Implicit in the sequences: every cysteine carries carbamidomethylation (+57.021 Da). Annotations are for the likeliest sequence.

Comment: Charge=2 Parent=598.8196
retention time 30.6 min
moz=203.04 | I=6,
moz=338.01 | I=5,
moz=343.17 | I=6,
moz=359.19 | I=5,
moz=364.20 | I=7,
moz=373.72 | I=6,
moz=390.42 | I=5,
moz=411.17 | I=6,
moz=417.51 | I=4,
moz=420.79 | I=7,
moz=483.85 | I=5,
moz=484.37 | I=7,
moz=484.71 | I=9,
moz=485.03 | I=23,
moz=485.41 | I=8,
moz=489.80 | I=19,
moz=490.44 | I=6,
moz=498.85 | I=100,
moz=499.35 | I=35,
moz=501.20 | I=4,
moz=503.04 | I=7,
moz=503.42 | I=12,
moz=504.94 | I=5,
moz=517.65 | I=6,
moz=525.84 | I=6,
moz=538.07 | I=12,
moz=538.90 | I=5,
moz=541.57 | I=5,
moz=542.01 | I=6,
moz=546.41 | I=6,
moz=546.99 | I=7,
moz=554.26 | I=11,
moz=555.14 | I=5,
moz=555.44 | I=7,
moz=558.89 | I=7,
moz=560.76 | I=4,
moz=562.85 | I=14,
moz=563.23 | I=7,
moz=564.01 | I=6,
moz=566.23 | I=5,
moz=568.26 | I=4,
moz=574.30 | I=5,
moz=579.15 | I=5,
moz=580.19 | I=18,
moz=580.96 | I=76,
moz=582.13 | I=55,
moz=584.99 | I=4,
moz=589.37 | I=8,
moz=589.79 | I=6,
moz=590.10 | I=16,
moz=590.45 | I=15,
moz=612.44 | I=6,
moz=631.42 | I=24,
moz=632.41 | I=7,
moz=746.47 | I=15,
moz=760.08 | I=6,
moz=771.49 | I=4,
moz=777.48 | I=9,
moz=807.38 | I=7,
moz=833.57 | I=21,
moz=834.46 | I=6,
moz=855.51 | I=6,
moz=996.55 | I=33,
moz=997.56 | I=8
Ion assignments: 503.42 is y4; 631.42 is y5; 746.47 is y6; 373.72 is y6²⁺; 833.57 is y7; 996.55 is y8; 498.85 is y8²⁺; 364.20 is b3; 566.23 is b5; 807.38 is b7; 485.41 is y4-H2O; 489.80 is y8-H2O²⁺; 590.10 is parent-H2O²⁺; 632.41 is y5 isotope; 834.46 is y7 isotope; 997.56 is y8 isotope
Interpretation: SIYSDKLQSR
Probability: 99%
Close rivals: none in contention
PTMs: none
Calculated mass: 1195.6197 Da
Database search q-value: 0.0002
Neutral mass: 1195.625 Da
Order taken from the database: S1-I2, Q8-R10

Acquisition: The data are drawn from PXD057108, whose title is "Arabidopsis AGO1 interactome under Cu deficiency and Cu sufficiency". organism=Arabidopsis thaliana. Conditions of this sample: strain: Col-0; material: seedlings; time: 12 days growth; extract: Strep-Tactin affinity purification of TST-AGO1 complexes. The peptides result from digestion with trypsin. Measured on Orbitrap Fusion (CID). The fragment scans are low resolution (about ±0.5 m/z).